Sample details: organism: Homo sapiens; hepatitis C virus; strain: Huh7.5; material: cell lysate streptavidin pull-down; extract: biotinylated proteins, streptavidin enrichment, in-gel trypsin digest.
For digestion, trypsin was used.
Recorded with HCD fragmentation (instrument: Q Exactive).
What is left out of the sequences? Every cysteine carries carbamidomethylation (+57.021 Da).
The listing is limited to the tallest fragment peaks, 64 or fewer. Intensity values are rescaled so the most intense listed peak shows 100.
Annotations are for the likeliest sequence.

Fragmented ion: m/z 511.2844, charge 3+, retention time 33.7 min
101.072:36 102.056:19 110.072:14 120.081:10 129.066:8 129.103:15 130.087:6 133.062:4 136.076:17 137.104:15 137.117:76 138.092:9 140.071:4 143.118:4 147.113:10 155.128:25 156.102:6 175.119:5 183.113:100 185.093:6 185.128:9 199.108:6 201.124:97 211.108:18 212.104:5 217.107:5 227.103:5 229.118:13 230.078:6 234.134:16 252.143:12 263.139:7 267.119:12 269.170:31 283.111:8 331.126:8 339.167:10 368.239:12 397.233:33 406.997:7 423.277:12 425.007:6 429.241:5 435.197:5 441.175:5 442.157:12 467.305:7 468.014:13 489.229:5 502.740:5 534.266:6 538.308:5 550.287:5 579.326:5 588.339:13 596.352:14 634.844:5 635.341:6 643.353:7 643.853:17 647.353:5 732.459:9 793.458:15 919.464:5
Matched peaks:
- 155.13: y1
- 269.17: y2
- 368.24: y3
- 467.31: y4
- 596.35: y5
- 732.46: y6
- 423.28: y7^2+
- 588.34: y10^2+
- 229.12: b2
- 137.12: y1-H2O
- 252.14: y2-NH3
- 579.33: y5-NH3
- 643.35: y11-H2O^2+
- 643.85: y11-NH3^2+
- 211.11: b2-H2O
- 339.17: b3-H2O
- 919.46: b8-NH3
- 102.06: a1
- 201.12: a2
- 331.13: TND internal
- 101.07: Q immonium
Best candidate: EVQTNDLK[Label:13C(6)15N(2)]EVVNK[Label:13C(6)15N(2)]
Conf.: 99%
Mods: a heavy SILAC label on K8 and a heavy SILAC label on K13 | Molecular formula: C52[13C]12H110N14[15N]4O24 | Error: +5.8 ppm | Matched intensity: 49% | Bonds covered: 9 of 12 | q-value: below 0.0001 | Protein match: Small ribosomal subunit protein eS1 (RPS3A, P61247) | Residues the ladder does not order: E1-V2, T4-D6